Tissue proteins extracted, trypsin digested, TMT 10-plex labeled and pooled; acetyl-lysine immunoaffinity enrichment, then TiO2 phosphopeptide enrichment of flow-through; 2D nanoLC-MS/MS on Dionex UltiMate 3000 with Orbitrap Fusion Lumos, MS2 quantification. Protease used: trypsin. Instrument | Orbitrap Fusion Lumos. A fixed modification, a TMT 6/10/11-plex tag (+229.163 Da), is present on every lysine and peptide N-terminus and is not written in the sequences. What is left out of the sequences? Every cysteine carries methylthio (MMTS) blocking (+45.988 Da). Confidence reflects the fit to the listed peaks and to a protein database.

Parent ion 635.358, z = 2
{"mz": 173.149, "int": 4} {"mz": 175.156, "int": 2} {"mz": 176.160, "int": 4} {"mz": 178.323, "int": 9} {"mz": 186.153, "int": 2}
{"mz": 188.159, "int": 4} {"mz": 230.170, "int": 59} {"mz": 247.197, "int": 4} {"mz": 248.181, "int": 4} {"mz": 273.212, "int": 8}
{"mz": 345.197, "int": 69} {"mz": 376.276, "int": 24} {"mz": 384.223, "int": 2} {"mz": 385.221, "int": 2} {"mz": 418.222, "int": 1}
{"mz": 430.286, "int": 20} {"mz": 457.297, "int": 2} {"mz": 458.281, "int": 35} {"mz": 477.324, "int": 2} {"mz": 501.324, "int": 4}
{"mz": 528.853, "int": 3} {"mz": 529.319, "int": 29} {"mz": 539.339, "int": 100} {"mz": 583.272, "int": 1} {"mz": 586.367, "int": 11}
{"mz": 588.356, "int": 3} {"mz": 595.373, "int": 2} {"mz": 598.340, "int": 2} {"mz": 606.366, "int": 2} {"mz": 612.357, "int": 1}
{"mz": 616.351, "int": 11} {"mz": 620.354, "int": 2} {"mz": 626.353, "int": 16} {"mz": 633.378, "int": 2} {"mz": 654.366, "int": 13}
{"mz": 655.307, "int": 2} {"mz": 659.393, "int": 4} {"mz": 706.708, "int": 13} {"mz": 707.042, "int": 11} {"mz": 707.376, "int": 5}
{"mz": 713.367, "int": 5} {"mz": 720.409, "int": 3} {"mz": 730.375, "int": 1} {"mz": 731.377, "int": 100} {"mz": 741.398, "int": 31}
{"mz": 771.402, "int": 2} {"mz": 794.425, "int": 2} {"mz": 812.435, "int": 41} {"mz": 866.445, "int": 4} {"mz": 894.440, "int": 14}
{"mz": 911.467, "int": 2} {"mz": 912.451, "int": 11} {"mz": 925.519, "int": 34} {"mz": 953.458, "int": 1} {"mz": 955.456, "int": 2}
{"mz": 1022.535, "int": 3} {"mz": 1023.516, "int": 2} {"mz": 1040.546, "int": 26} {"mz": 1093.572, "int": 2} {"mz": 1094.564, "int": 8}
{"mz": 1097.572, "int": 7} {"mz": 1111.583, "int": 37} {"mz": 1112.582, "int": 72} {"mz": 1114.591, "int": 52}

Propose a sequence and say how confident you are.
1. DIASDYK (confidence 0.99)

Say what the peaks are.
731.377 b5; 539.339 y2; 345.197 b1; 230.170 tag ion; 812.435 y5; 458.281 b2; 925.519 y6; 741.398 y4; 529.319 b3; 376.276 y1; 430.286 a2; 626.353 precursor-18^2+; 894.440 b6; 654.366 y3; 616.351 b4; 713.367 b5-18; 501.324 a3; 866.445 a6; 588.356 a4; 598.340 b4-18; 794.425 y5-18